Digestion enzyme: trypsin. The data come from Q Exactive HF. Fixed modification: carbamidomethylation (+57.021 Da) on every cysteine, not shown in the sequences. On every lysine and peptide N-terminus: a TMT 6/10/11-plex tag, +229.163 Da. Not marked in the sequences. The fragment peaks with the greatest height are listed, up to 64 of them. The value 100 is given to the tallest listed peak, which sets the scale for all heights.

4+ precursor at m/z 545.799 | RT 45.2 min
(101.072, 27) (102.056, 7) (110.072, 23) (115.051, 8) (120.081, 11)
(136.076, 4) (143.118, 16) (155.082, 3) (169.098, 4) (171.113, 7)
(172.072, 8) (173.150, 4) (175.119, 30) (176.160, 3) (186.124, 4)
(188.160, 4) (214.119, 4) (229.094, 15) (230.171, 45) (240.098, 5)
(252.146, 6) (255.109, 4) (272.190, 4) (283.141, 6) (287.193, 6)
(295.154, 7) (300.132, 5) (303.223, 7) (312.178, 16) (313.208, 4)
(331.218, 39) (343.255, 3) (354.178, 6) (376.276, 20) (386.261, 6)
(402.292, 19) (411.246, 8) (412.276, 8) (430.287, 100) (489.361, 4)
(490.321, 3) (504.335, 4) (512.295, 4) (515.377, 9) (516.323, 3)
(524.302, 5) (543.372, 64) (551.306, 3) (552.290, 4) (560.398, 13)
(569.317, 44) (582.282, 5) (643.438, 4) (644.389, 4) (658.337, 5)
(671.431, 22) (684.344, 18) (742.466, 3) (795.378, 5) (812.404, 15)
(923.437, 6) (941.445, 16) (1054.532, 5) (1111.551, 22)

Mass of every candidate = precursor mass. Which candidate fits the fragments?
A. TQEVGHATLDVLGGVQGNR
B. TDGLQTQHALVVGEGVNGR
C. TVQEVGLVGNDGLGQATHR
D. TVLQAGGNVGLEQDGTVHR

The peptide is TVLQAGGNVGLEQDGTVHR (D). Matching b and y ions: 2 for A, 2 for B, 4 for C and 15 for D.

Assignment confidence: confident
Ions assigned: 101.072 -> imm Q; 102.056 -> imm E; 110.072 -> imm H; 115.051 -> internal GG; 143.118 -> internal GL-CO; 171.113 -> internal GL; 172.072 -> internal GN; 175.119 -> y1; 186.124 -> internal NV-CO; 214.119 -> internal NV; 229.094 -> internal GGN; 230.171 -> whole tag; 295.154 -> y2-NH3; 300.132 -> internal AGGN; 303.223 -> a1; 312.178 -> y2; 331.218 -> b1; 402.292 -> a2; 411.246 -> y3; 412.276 -> b2-H2O; 430.287 -> b2; 512.295 -> y4; 515.377 -> a3; 543.372 -> b3; 551.306 -> y5-H2O; 552.290 -> y5-NH3; 569.317 -> y5; 643.438 -> a4; 671.431 -> b4; 684.344 -> y6; 742.466 -> b5; 795.378 -> y7-NH3; 812.404 -> y7; 923.437 -> y8-H2O; 941.445 -> y8; 1054.532 -> y9; 1111.551 -> y10